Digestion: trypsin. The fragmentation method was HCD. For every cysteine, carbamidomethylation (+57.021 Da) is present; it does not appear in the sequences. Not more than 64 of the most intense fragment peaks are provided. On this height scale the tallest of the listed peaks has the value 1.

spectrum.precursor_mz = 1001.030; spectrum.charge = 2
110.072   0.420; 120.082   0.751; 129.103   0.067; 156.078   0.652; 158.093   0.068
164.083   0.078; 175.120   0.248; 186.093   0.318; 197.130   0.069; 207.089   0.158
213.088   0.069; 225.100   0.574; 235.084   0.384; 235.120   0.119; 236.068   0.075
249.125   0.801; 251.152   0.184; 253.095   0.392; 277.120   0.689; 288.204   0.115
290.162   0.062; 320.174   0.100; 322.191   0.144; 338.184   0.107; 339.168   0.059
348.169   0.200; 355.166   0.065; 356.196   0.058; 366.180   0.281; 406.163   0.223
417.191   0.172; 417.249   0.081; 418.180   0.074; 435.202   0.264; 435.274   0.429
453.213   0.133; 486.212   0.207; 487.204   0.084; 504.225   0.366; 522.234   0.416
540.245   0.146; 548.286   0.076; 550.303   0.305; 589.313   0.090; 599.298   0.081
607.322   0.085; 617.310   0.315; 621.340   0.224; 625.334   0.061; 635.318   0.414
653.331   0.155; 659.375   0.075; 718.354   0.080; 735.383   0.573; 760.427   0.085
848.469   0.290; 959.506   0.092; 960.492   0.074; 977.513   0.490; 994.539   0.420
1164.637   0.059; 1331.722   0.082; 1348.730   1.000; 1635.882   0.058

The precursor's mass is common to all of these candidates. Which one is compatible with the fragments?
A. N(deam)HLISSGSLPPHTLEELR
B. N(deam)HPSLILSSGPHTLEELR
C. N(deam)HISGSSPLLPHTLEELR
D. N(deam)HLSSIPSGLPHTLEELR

D

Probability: 99%
Assignments: [(110.07, "Imm-H"), (158.09, "y1-NH3+"), (175.12, "y1+"), (225.10, "a2+"), (235.08, "b2-H2O+"), (235.12, "internal-PH"), (236.07, "b2-NH3+"), (251.15, "internal-HL"), (253.10, "b2+"), (288.20, "y2+"), (338.18, "a3+"), (348.17, "b3-H2O+"), (366.18, "b3+"), (417.25, "y3+"), (435.20, "b4-H2O+"), (453.21, "b4+"), (522.23, "b5-H2O+"), (540.25, "b5+"), (589.31, "internal-PSGLPH"), (625.33, "a6+"), (635.32, "b6-H2O+"), (653.33, "b6+"), (659.38, "y5+"), (760.43, "y6+"), (977.51, "y8-NH3+"), (994.54, "y8+"), (1164.64, "y10+"), (1348.73, "y12+"), (1635.88, "y15+")]